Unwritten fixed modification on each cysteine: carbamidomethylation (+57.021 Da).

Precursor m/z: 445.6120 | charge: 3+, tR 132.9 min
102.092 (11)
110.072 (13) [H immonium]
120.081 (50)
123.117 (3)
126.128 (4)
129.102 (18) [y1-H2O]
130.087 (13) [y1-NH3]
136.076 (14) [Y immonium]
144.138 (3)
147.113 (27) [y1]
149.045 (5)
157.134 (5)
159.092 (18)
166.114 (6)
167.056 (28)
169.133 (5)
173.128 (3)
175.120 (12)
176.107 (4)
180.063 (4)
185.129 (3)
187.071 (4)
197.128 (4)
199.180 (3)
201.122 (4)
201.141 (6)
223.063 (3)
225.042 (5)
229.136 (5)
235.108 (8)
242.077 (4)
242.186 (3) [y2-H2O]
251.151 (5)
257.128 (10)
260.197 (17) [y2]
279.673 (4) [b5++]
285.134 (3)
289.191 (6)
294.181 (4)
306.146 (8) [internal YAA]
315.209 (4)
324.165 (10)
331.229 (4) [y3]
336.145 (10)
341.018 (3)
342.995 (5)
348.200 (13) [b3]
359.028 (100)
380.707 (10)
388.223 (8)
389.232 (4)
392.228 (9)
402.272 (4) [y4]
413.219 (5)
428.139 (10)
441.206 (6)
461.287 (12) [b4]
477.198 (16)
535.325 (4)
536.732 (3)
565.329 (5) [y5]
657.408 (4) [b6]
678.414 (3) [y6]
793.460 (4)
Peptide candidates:
1. PLHLPVIYAAIK (confidence 99%)
Modifications: none
Chemical formula: C66H107N15O14
Precursor mass error: +1.5 ppm
Share of listed intensity explained: 26%
Bonds covered: 9 of 11
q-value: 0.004
Protein: CHK kinase-like domain-containing protein (C29F7.2, O17621)
Location: 121-132
Measured neutral mass: 1333.814 Da
Order taken from the database: P1-H3

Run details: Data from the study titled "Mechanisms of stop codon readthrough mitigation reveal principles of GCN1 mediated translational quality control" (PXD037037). The study's record names Caenorhabditis elegans and Homo sapiens. Digestion was done with trypsin. The peptide ions were fragmented by HCD; the mass spectrometer was Q Exactive HF.